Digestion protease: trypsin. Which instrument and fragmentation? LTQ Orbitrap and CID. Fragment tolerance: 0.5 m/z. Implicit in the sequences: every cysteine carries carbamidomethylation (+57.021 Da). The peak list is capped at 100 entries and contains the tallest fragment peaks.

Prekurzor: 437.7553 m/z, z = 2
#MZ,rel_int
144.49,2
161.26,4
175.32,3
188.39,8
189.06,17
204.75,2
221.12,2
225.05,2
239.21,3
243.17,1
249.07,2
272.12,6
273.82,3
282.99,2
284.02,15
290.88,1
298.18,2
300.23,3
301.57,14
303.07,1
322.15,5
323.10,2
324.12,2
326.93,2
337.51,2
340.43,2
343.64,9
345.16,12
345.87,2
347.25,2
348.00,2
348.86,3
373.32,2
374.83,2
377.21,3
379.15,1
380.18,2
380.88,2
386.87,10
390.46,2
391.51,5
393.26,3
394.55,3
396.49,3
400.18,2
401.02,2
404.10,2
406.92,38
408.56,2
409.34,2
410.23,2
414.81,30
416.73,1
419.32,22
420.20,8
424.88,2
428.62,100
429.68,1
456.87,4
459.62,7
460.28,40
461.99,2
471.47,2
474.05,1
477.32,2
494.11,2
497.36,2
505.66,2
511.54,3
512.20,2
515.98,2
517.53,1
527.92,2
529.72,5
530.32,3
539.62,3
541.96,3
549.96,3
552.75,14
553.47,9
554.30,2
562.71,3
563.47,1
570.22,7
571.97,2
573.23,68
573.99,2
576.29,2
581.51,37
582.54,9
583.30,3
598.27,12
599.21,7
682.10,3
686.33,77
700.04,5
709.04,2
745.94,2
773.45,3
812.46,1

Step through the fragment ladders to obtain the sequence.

The neutral mass is 873.496 Da for the 2+ precursor at m/z 437.7553.

The y ladder begins at 19.018 (water plus a proton) and is read from the C-terminus:
y? 345.16: +326.14 = a mass that would fit Y + Y
y? 460.28: +115.12 = D
y? 573.23: +112.95 = L/I
y? 686.33: +113.10 = L/I
y? 773.45: +87.12 = S
From: last y ion; to: whole peptide (MH+); difference: 101.05 = T

The b ladder begins at 1.007 (a proton) and is read from the N-terminus:
b2 189.06: +188.05 = maybe G + M, or S + T; order not shown
b? 530.32: +341.26 = an unassigned stretch
MH+ - H2O - last b ion: 326.17 = a mass that would fit Y + Y

Reading, N- to C-terminus: TSLLD{326.14} (unresolved stretches are given as masses). Any L could be I.

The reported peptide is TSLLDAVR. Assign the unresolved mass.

Gap 326.14 -> AVR (326.207)
The whole peptide comes to 873.492 Da, against 873.496 measured.

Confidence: near certain
Ion assignments: 345.16: y3, 460.28: y4, 573.23: y5, 686.33: y6, 343.64: y6^2+, 773.45: y7, 189.06: b2, 530.32: b5, 284.02: b3-H2O, 428.62: prec-H2O^2+